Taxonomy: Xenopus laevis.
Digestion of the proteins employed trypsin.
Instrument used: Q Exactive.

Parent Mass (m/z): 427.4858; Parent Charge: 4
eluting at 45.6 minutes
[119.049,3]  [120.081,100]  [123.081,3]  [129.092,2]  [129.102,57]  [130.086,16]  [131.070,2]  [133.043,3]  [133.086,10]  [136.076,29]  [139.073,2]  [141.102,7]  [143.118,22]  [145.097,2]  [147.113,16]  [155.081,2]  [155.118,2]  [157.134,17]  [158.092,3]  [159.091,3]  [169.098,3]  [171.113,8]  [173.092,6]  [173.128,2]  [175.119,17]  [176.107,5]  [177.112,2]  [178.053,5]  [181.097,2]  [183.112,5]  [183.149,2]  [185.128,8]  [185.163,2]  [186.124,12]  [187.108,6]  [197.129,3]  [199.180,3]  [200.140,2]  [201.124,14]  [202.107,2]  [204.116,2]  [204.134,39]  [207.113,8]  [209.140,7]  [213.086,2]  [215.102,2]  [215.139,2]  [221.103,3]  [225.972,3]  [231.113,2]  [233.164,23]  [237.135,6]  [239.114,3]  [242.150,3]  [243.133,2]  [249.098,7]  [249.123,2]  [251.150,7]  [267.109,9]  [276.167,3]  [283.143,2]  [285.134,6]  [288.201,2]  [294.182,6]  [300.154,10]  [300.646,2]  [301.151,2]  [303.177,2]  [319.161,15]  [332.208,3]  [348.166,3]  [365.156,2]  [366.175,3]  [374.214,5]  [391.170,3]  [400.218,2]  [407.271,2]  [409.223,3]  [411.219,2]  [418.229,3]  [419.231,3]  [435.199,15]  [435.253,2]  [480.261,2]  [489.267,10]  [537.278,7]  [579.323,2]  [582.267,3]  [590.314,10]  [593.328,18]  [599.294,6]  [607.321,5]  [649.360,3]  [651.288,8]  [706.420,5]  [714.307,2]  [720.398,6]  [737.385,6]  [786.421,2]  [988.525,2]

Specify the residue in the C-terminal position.
Lysine [K].

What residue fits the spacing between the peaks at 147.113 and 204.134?
Spacing 57.021 -> glycine (G), residue mass 57.021.

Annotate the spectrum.
147.113 -> y1; 204.134 -> y2; 319.161 -> y3; 418.229 -> y4; 489.267 -> y5; 590.314 -> y6; 737.385 -> y7; 185.128 -> b2; 242.150 -> b3; 720.398 -> b7; 129.102 -> y1-H2O; 130.086 -> y1-NH3; 186.124 -> y2-H2O; 187.108 -> y2-NH3; 301.151 -> y3-H2O; 400.218 -> y4-H2O; 157.134 -> a2; 300.154 -> int(GLE); 348.166 -> int(EHV-H2O); 366.175 -> int(EHV); 419.231 -> int(FTAV); 120.081 -> imm(F)

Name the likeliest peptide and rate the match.
LAGLEHVLHFTAVDGK - 99%